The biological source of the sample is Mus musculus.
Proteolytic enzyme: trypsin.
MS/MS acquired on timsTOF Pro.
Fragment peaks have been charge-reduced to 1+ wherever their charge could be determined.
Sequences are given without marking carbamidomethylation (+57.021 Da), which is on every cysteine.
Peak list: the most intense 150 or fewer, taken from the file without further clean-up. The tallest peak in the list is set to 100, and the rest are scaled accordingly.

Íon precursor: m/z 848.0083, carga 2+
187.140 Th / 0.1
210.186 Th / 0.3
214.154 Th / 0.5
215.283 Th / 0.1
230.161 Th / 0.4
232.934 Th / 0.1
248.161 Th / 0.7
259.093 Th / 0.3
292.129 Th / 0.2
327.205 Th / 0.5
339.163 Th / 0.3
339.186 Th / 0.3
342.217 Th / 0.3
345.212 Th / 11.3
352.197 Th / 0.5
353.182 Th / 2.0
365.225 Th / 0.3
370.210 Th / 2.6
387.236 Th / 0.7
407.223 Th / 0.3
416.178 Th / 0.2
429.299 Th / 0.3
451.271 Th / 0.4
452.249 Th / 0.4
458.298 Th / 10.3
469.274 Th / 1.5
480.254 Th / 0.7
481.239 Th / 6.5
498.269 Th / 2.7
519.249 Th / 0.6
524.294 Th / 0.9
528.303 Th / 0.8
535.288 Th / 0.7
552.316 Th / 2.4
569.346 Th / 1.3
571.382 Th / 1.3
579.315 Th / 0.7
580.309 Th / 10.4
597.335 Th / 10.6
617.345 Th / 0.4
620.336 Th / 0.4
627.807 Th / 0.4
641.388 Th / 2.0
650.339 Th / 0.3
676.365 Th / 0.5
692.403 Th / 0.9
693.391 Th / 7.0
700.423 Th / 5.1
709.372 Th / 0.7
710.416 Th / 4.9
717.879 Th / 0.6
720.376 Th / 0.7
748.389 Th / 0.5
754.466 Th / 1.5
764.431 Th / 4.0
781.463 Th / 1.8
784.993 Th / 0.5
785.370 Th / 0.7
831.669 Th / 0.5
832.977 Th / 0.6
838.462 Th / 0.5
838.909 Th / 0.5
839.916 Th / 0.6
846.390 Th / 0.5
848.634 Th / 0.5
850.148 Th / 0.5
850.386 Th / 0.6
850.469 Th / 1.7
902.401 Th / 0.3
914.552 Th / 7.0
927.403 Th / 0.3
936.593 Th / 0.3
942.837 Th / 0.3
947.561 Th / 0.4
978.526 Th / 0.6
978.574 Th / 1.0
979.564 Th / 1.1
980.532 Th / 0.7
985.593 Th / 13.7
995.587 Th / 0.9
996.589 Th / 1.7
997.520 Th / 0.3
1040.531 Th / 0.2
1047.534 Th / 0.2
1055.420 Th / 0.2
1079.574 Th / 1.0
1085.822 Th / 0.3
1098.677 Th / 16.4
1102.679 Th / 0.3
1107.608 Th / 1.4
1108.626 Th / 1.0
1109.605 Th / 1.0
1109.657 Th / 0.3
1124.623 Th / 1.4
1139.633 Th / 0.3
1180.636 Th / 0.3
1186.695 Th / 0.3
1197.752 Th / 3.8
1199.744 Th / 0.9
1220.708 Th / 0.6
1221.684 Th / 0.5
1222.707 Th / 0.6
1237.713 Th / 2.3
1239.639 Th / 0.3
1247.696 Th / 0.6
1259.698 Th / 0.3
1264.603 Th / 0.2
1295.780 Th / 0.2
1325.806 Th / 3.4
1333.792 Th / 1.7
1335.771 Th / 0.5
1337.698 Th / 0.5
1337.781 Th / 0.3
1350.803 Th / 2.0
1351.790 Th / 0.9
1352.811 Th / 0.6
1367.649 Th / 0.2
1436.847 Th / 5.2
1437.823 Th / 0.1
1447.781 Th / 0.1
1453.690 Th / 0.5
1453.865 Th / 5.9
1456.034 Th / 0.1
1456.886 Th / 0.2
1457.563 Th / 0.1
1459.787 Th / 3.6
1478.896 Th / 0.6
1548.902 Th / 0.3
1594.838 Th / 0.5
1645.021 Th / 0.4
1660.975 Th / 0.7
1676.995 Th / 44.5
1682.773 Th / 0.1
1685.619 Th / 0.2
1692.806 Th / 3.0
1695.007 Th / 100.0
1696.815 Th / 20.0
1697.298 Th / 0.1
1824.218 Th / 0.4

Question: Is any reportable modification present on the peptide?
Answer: Yes, the peptide is modified: hydroxyisobutyrylation on K8.

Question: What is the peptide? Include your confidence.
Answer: QLQQVIAK[hydroxyisobutyryl]ELLPTK, 90%

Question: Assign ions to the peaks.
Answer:
248.161,y2
345.212,y3
458.298,y4
571.382,y5
700.423,y6
914.552,y7
985.593,y8
1098.677,y9
1197.752,y10
1325.806,y11
1453.865,y12
370.210,b3
498.269,b4
597.335,b5
710.416,b6
781.463,b7
995.587,b8
1124.623,b9
1237.713,b10
1350.803,b11
1548.902,b13
327.205,y3-H2O
1436.847,y12-NH3
352.197,b3-H2O
353.182,b3-NH3
480.254,b4-H2O
481.239,b4-NH3
580.309,b5-NH3
692.403,b6-H2O
693.391,b6-NH3
764.431,b7-NH3
978.574,b8-NH3
1107.608,b9-NH3
1333.792,b11-NH3
214.154,a2
342.217,a3
1695.007,precursor
469.274,int LQQV
528.303,int IAK[hydroxyisobutyryl]E

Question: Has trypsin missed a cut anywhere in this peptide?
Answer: No missed cleavages.

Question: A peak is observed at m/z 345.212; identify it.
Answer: Identity of m/z 345.212: y3 - the last 3 residues (PTK), charge 1+.

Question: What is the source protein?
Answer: Fibrinogen alpha chain (Fga, E9PV24), residues 204 to 217 (shared; other genes: 1).